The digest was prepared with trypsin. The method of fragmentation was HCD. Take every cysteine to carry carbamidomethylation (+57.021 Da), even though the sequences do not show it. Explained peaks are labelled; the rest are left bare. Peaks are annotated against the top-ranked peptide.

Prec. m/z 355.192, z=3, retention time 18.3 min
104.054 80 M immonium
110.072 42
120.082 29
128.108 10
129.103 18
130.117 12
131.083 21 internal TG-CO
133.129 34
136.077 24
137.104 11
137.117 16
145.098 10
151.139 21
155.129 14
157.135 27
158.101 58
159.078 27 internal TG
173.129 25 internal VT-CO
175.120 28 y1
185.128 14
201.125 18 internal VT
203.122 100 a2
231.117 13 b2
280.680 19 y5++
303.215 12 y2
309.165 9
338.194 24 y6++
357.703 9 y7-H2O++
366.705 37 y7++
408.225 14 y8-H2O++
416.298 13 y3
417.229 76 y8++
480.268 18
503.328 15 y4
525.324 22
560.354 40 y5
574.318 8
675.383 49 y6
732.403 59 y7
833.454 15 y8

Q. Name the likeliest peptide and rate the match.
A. MVTGN[+0.9840]GSLKR
Conf.: 99%